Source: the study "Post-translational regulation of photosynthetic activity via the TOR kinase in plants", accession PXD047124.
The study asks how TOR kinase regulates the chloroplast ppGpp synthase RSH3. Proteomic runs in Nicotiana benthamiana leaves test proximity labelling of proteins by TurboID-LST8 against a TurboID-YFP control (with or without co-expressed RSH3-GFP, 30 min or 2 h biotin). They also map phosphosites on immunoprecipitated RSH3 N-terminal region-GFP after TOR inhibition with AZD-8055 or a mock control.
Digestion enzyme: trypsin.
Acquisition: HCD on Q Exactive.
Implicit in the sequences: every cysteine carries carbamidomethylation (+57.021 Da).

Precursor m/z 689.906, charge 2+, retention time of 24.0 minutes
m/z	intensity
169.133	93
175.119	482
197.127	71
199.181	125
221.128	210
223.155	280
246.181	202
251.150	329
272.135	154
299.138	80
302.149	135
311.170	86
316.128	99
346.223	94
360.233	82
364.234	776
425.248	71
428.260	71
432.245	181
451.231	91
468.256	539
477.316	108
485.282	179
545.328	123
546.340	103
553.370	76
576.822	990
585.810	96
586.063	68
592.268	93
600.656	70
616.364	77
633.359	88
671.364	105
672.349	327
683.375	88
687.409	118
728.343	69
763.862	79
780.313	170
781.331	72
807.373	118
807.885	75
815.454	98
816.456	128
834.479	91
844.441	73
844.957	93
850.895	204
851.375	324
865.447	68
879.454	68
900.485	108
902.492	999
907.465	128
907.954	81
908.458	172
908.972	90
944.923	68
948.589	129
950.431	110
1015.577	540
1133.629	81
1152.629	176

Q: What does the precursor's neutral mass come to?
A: Mass (neutral) 1377.797 Da, computed as (m/z − 1.00728) × 2.

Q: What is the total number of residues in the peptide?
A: Number of residues: 13.

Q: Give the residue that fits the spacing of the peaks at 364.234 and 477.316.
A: Delta = 113.082; match: leucine or isoleucine (L/I) (residue mass 113.084).

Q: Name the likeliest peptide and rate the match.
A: LIHISQAALGEVK
Certainty: 99%

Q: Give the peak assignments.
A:
* 902.49 = y9
* 576.82 = y11++
* 364.23 = b3
* 1015.58 = y10
* 251.15 = internal-IH
* 223.16 = internal-IH-CO
* 246.18 = y2
* 432.25 = y4
* 1152.63 = y11
* 199.18 = a2
* 545.33 = y5
* 687.41 = y7
* 477.32 = b4
* 546.34 = b5-H2O
* 815.45 = y8
* 346.22 = b3-H2O
* 834.48 = b8
* 633.36 = y12++
* 1133.63 = b11
* 616.36 = y6

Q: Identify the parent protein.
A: Histone deacetylase HDT1-like (LOC104212464, A0A1U7VDX6, Nicotiana sylvestris), residues 23 to 35; it is shared, with other genes numbering 1.

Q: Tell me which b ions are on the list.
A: b3, b4, b8 and b11.